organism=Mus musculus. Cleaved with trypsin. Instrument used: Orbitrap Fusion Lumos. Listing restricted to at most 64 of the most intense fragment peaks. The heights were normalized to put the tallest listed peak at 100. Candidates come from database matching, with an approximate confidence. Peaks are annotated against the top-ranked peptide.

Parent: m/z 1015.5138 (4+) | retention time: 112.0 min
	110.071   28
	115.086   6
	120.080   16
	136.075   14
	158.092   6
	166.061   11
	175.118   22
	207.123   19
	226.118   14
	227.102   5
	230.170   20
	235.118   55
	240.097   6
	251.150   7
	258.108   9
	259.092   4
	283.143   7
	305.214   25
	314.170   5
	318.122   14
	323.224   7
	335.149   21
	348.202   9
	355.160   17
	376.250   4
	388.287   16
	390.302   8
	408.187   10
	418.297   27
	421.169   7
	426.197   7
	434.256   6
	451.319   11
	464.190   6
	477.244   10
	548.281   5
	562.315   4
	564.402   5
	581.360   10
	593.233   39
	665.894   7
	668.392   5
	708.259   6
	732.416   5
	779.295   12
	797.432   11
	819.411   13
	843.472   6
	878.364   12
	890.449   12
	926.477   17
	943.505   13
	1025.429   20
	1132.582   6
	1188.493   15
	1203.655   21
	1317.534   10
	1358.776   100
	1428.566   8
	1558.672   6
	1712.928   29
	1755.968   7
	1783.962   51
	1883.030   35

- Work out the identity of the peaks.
  1358.776 = b6 | 235.118 = PH internal | 1783.962 = b10 | 593.233 = y4 | 1883.030 = b11 | 1712.928 = b9 | 110.071 = imm(H) | 418.297 = b1 | 305.214 = cleaved tag | 175.118 = y1 | 335.149 = y2 | 1025.429 = y8 | 207.123 = PH-28 internal | 355.160 = PQE internal | 926.477 = b5 | 120.080 = imm(F) | 1188.493 = y9 | 226.118 = PQ internal | 318.122 = y2-17 | 136.075 = imm(Y) | 779.295 = y6 | 878.364 = y7 | 797.432 = b4 | 1317.534 = y10 | 477.244 = PHLE internal | 581.360 = b2 | 348.202 = PHL internal | 258.108 = QE internal | 390.302 = a1 | 1428.566 = y11-17 | 251.150 = HL internal | 1755.968 = a10 | 426.197 = PQEA internal | 421.169 = QEY internal | 158.092 = y1-17 | 240.097 = QE-18 internal | 464.190 = y3 | 1558.672 = y12 | 708.259 = y5 | 668.392 = b3 | 314.170 = LEA internal | 548.281 = PHLEA internal | 259.092 = EE internal

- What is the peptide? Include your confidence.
  [TMTpro]-LYSEEK[TMTpro]PQEAVPHLEAALQEYFVADEEC[Carbamidomethyl]R (0.99)

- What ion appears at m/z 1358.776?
  The identity of the m/z 1358.776 peak is b6: the first 6 residues (LYSEEK), charge 1+.

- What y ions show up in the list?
  y1, y2, y3, y4, y5, y6, y7, y8, y9, y10 and y12.

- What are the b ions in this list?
  b1, b2, b3, b4, b5, b6, b9, b10 and b11.

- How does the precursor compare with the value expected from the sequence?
  Using the theoretical m/z of 1015.5130, one obtains an error of +0.8 ppm.